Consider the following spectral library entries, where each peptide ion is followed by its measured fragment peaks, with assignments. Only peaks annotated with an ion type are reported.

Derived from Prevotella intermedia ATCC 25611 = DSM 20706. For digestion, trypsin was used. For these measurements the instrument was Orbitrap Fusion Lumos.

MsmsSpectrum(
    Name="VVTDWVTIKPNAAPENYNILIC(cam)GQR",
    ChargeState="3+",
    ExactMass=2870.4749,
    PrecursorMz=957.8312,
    mz=np.array([136.076, 159.092, 171.149, 175.119, 199.144, 227.103, 283.141, 286.154, 341.146, 354.177, 360.199, 403.162, 415.220, 502.232, 520.230, 583.290, 601.299, 633.315, 700.365, 746.399, 859.482, 973.527, 979.504, 1136.594, 1250.624, 1395.766, 1459.709, 1476.729, 1829.898]),
    y=np.array([28, 30, 71, 32, 53, 19, 29, 15, 38, 28, 22, 24, 21, 32, 55, 15, 27, 61, 17, 100, 39, 64, 18, 37, 28, 15, 19, 98, 52]),
    annotation=["immonium Y", "immonium W", "a(2)+", "y(1)+", "b(2)+", "internal PE", "internal PNA", "y(2)-NH3+", "internal PEN", "internal PNAA", "y(3)+", "internal TDW", "b(4)+", "internal VTDW", "y(4)+", "b(5)-H2O+", "b(5)+", "y(5)+", "b(6)+", "y(6)+", "y(7)+", "y(8)+", "y(17)++", "y(9)+", "y(10)+", "b(13)+", "y(12)-NH3+", "y(12)+", "y(16)+"]
)
P(correct): 99%

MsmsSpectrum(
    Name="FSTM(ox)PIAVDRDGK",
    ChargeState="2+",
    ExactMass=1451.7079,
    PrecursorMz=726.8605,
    mz=np.array([129.102, 147.112, 318.145, 336.156, 465.181, 485.772, 527.285, 559.287, 590.289, 653.321, 689.356, 694.862, 760.396, 970.531, 1053.567, 1154.609]),
    y=np.array([6, 8, 25, 12, 7, 17, 8, 10, 10, 8, 11, 31, 27, 100, 14, 8]),
    annotation=["y(1)-H2O+", "y(1)+", "b(3)-H2O+", "b(3)+", "b(4)-H2O+", "y(9)++", "y(10)-CH4SO++", "y(10)++", "y(5)+", "y(12)++", "y(6)+", "precursor-CH4SO++", "y(7)+", "y(9)+", "y(10)-CH4SO+", "y(11)-CH4SO+"]
)
P(correct): 99%

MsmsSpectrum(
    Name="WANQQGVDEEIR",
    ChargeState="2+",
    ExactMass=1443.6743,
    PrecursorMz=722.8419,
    mz=np.array([101.071, 159.091, 175.119, 230.129, 243.108, 258.124, 288.203, 355.139, 372.167, 417.245, 528.262, 546.289, 661.316, 760.383, 817.406, 927.451, 928.436, 945.462, 1056.493, 1073.521, 1187.564, 1258.601]),
    y=np.array([10, 71, 43, 21, 12, 20, 28, 10, 19, 11, 10, 33, 48, 15, 100, 11, 34, 35, 11, 26, 41, 31]),
    annotation=["immonium Q", "immonium W", "y(1)+", "a(2)+", "internal NQ", "b(2)+", "y(2)+", "b(3)-NH3+", "b(3)+", "y(3)+", "y(9)-H2O++", "y(4)+", "y(5)+", "y(6)+", "y(7)+", "y(8)-H2O+", "y(8)-NH3+", "y(8)+", "y(9)-NH3+", "y(9)+", "y(10)+", "y(11)+"]
)
P(correct): 99%